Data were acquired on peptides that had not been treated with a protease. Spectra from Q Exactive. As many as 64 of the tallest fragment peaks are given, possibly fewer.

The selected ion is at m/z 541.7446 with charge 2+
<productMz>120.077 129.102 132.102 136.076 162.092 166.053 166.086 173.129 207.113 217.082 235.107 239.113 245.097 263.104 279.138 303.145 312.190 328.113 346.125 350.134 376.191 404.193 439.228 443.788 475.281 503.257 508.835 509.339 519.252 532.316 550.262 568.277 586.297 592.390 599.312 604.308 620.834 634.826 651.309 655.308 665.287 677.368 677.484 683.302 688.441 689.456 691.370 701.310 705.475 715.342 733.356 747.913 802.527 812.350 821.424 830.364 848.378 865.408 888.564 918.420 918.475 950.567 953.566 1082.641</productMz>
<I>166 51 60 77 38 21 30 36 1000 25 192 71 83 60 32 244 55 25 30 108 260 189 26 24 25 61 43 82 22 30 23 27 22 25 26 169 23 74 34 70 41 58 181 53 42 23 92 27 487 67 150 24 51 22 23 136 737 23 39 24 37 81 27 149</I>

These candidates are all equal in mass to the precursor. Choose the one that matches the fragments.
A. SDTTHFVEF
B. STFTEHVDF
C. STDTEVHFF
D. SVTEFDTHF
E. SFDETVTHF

SFDETVTHF, candidate E.

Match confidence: near certain, 99%
Annotated peaks: 166.086: y1 | 207.113: a2 | 235.107: b2 | 239.113: int(TH) | 263.104: int(FD) | 303.145: y2 | 328.113: int(DET-18) | 346.125: int(DET) | 350.134: b3 | 404.193: y3 | 439.228: int(TVTH) | 503.257: y4 | 586.297: y5-18 | 604.308: y5 | 715.342: y6-18 | 733.356: y6 | 830.364: y7-18 | 848.378: y7
Probable co-eluting peptide: KPRPIIPM[Oxidation]L (2+, m/z 540.83): 132.102: y1 | 279.138: y2 | 376.191: y3 | 592.390: b5 | 705.475: b6 | 802.527: b7